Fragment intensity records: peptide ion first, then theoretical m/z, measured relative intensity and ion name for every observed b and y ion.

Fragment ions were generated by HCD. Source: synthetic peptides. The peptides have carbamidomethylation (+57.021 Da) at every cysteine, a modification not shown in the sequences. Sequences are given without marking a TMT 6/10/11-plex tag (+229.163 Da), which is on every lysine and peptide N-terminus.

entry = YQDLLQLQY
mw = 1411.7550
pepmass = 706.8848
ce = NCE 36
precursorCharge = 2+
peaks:
(182.08;5) y1
(310.14;3) y2
(393.23;6) b1
(521.29;7) b2
(636.32;91) b3
(749.40;100) b4
(862.49;61) b5
(990.55;54) b6
(1103.63;5) b7

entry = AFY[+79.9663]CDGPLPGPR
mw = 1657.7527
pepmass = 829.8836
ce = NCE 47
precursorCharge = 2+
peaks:
(175.12;20) y1
(272.17;15) y2
(301.21;64) b1
(329.19;6) y3
(426.25;49) y4
(448.28;44) b2
(539.33;3) y5
(636.38;8) y6
(691.31;18) b3
(693.40;100) y7
(808.43;3) y8
(851.34;2) b4
(966.36;16) b5
(968.46;2) y9
(1023.38;14) b6

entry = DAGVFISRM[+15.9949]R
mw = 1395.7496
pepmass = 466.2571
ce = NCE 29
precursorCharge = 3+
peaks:
(175.12;50) y1
(345.20;25) b1
(473.26;75) b3
(572.32;100) b4
(719.39;50) b5

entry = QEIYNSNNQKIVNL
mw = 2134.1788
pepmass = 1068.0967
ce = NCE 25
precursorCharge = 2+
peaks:
(358.23;8) b1
(487.27;18) b2
(600.36;18) b3
(763.42;10) b4
(815.56;7) y5
(839.45;38) b10^2
(877.46;11) b5
(895.99;69) b11^2
(943.61;4) y6
(945.53;100) b12^2
(1002.55;51) b13^2
(1057.66;4) y7
(1171.70;3) y8
(1192.58;3) b8
(1258.73;7) y9
(1320.64;3) b9
(1372.77;10) y10
(1535.84;8) y11
(1648.92;3) y12

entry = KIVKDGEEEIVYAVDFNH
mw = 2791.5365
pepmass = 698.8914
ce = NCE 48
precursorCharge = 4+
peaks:
(156.08;100) y1
(270.12;16) y2
(294.22;7) b1^2
(350.76;6) b2^2
(400.29;5) b3^2
(417.19;4) y3
(424.63;27) b5^3
(443.63;2) b6^3
(486.65;11) b7^3
(529.66;16) b8^3
(532.22;4) y4
(572.68;27) b9^3
(578.92;3) b4^2
(587.43;15) b1
(610.37;5) b10^3
(631.28;1) y5
(636.44;21) b5^2
(664.95;2) b6^2
(700.51;5) b2
(729.47;11) b7^2
(793.99;17) b8^2
(799.58;4) b3
(858.51;29) b9^2
(915.05;5) b10^2
(964.59;2) b11^2

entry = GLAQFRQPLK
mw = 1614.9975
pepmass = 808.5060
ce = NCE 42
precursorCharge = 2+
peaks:
(287.19;50) b1
(376.28;100) y1
(400.28;60) b2
(451.77;20) b6^2
(471.31;47) b3
(489.36;13) y2
(586.41;72) y3
(599.37;80) b4
(714.47;16) y4
(746.44;31) b5
(902.54;42) b6
(1216.74;11) y8
(1240.74;9) b9

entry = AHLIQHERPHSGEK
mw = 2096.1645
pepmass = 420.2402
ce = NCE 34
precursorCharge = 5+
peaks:
(219.64;22) b2^2
(276.18;10) b3^2
(301.21;52) b1
(332.72;3) b4^2
(376.28;63) y1
(396.75;5) b5^2
(405.57;3) b8^3
(435.90;4) y9^3
(438.27;100) b2
(442.25;4) y6^2
(483.61;4) b10^3
(505.32;20) y2
(520.30;5) y7^2
(529.80;2) b7^2
(551.35;29) b3
(562.34;28) y3
(584.82;12) y8^2
(607.85;2) b8^2
(649.37;11) y4
(653.35;13) y9^2
(664.43;9) b4
(717.38;6) y10^2
(792.49;5) b5

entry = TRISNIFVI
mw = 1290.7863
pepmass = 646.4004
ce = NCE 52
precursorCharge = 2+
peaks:
(132.10;12) y1
(231.17;14) y2
(331.22;27) b1
(344.22;22) b4^2
(378.24;19) y3
(401.24;100) b5^2
(457.78;10) b6^2
(487.32;21) b2
(531.32;1) b7^2
(600.40;2) b3
(687.44;12) b4
(801.48;70) b5
(914.56;5) b6

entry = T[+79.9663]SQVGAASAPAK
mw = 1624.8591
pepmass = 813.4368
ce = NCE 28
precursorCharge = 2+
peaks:
(376.28;30) y1
(411.18;62) b1
(447.31;4) y2
(498.22;9) b2
(544.37;100) y3
(615.40;26) y4
(626.27;21) b3
(702.43;29) y5
(725.34;36) b4
(782.36;9) b5
(844.51;15) y7
(853.40;14) b6
(901.53;45) y8
(924.44;12) b7
(1000.60;15) y9
(1011.47;3) b8
(1082.51;12) b9
(1128.66;6) y10
(1215.69;29) y11
(1250.60;3) b11

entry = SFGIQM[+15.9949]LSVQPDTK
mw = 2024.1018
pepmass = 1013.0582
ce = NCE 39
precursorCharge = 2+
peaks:
(317.20;37) b1
(376.28;34) y1
(464.27;22) b2
(477.32;100) y2
(521.29;57) b3
(592.35;6) y3
(634.38;34) b4
(689.40;76) y4
(762.43;35) b5
(817.46;10) y5
(909.47;3) b6
(916.53;5) y6
(1003.56;7) y7
(1022.55;2) b7
(1109.59;2) b8
(1116.65;6) y8